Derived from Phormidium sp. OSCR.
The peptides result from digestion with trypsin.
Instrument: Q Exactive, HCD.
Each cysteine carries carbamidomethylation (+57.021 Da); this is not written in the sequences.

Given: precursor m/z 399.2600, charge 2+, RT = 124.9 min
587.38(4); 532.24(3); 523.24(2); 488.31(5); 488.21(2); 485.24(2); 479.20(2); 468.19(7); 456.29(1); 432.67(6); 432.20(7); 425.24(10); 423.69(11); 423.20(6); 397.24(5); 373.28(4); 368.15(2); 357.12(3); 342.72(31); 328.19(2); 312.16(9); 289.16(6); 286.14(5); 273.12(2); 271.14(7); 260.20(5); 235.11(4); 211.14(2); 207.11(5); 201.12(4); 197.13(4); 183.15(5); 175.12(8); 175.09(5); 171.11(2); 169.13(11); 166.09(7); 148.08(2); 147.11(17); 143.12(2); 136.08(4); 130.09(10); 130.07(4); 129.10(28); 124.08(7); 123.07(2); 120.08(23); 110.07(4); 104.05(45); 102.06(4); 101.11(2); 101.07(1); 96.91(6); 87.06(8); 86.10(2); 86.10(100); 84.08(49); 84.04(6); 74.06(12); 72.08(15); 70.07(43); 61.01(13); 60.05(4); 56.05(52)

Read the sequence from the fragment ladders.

The neutral mass calculated from the precursor m/z 399.2600 and charge 2+ is 796.505 Da.

y fragments, read from the C-terminus, starting with one water and one proton (19.018):
y1 147.11: +128.09 = K
y2 260.20: +113.09 = L/I
y3 373.28: +113.08 = L/I
y4 488.31: +115.03 = D
y5 587.38: +99.07 = V
How far from the last y ion to MH+? 210.13 = possibly L/I + P (order not shown)

b ladder, read from the N-terminal end, beginning with a proton (1.007):
b2 211.14: +210.13 = possibly L/I + P (order not shown)
b4 425.24: +214.10 = possibly D + V (order not shown)
Going from the last b ion to the whole peptide (MH+ minus water): 354.26 = an unresolved gap

Reading, N- to C-terminus: [210.13 Da]VDLLK (unresolved stretches are given as masses). I and L are not distinguished.

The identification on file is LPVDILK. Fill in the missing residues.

Gap 210.13 -> LP (210.137)
The peptide's calculated mass is 796.506 Da.

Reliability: very high
Explained peaks: Imm-P (70.07); Imm-V (72.08); Imm-K-17 (84.08); Imm-L/I (86.10); Imm-K (101.11); y1-18 (129.10); y1-17 (130.09); y1 (147.11); a2 (183.15); b2 (211.14); y2 (260.20); PVD internal (312.16); VDI internal (328.19); y6(2+) (342.72); y3 (373.28); a4 (397.24); b4 (425.24); y4 (488.31); y5 (587.38)